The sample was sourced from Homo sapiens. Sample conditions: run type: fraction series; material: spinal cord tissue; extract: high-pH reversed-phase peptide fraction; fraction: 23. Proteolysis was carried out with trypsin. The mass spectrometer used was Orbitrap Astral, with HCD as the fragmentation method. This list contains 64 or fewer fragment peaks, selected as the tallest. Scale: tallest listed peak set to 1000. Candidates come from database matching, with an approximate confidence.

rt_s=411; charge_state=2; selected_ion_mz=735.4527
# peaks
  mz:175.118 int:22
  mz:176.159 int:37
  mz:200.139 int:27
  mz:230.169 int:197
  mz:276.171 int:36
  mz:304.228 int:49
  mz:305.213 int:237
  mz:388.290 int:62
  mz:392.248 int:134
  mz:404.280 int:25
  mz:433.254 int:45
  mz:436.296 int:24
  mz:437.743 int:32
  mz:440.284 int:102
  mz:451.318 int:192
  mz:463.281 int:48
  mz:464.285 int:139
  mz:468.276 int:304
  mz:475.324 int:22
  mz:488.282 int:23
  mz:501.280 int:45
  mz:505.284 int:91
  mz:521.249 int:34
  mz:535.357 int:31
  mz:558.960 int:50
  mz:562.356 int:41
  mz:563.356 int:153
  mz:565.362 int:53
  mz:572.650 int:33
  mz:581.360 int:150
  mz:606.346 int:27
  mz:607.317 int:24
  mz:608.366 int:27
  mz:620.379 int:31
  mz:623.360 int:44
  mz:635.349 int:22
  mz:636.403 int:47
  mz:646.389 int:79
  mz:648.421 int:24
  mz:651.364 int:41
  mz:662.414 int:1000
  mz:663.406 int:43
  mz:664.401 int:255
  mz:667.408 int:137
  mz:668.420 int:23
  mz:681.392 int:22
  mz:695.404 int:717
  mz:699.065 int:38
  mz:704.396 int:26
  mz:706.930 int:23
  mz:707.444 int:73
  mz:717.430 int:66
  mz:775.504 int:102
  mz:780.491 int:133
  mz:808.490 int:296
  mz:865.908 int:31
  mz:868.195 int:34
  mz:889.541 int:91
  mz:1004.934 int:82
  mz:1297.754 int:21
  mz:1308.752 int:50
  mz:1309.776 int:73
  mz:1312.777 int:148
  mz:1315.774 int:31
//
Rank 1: (tmtpro)-YLNIPNK(tmtpro) - 99%
Elemental formula: C56[13C]14H114N12[15N]4O17 | Calculated monoisotopic mass: 1468.8899 Da | Intensity explained: 58% | Source protein: N(G),N(G)-dimethylarginine dimethylaminohydrolase 1 (DDAH1, O94760) | Position in protein: 224-230 | Organism: Homo sapiens | Termini: one end was not made by the enzyme | Residues the ladder does not order: none
Peak assignments:
mz,ion
305.213,cleaved tag
440.284,a1
451.318,y1
468.276,b1
563.356,b2-H2O
565.362,y2
581.360,b2
662.414,y3
667.408,a3
695.404,b3
775.504,y4
780.491,a4
808.490,b4
889.541,y5